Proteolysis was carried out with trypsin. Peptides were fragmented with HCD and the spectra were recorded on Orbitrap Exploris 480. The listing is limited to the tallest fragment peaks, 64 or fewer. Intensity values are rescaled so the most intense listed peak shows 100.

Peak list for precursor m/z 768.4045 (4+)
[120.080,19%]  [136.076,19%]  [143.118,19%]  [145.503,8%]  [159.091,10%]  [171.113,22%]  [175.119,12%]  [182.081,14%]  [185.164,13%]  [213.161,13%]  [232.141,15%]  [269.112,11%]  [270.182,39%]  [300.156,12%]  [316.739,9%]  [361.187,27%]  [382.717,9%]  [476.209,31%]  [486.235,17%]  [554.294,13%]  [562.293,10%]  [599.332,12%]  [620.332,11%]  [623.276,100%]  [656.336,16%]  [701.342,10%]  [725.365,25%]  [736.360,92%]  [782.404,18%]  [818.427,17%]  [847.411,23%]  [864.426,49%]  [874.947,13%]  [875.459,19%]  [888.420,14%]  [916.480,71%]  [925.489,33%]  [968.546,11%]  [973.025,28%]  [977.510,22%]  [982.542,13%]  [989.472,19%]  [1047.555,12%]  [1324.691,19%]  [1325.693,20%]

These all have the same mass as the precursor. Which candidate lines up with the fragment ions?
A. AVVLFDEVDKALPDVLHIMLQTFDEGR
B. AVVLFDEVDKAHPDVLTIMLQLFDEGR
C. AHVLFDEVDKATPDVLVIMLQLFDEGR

Answer: B

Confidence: secure, 99%
Peak assignments: imm F = 120.080 | a2 = 143.118 | b2 = 171.113 | y1 = 175.119 | internal-VL-CO = 185.164 | internal-VL = 213.161 | y2 = 232.141 | b3 = 270.182 | y3 = 361.187 | y4 = 476.209 | y5 = 623.276 | y6 = 736.360 | b15++ = 818.427 | y7-NH3 = 847.411 | y7 = 864.426 | b16++ = 874.947 | b17-H2O++ = 916.480 | b17++ = 925.489 | b18-H2O++ = 973.025 | y8 = 977.510 | b19++ = 1047.555 | b12 = 1324.691 | b12 13C = 1325.693